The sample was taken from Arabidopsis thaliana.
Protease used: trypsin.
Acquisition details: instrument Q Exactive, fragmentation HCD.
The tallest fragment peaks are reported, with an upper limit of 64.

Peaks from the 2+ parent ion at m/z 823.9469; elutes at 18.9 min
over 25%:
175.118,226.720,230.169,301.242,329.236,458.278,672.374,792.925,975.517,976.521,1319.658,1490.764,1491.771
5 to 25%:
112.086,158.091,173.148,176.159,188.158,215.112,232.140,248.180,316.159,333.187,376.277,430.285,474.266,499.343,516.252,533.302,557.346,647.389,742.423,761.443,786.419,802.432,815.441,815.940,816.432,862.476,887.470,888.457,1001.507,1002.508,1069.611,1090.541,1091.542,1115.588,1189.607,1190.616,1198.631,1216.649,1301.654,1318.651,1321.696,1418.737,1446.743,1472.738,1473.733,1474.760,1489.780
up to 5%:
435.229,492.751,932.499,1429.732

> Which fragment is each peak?
112.09 R-NH3 immonium, 158.09 y(1)-NH3, 175.12 y(1), 215.11 y(2)-NH3, 230.17 intact tag, 232.14 y(2), 301.24 a(1), 316.16 y(3)-NH3, 329.24 b(1), 333.19 y(3), 430.29 a(2), 458.28 b(2), 533.30 y(5), 557.35 b(3), 672.37 b(4), 742.42 y(7)-H2O, 786.42 b(5), 815.44 precursor-NH3^2+, 815.94 precursor-NH3^2+ 13C, 816.43 precursor-NH3^2+ 13C2, 887.47 b(6), 975.52 y(9), 1001.51 b(7), 1090.54 y(10), 1189.61 y(11), 1318.65 y(12)

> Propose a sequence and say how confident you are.
1) (tmt)-VEVDNTNLTVTGR (confident, 99%)

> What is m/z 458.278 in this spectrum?
What appears at m/z 458.278 is b(2), namely the first 2 residues (VE), charge 1+.

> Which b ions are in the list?
b1, b2, b3, b4, b5, b6 and b7.

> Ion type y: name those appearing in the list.
y1, y2, y3, y5, y9, y10, y11 and y12.

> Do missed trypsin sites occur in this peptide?
None present.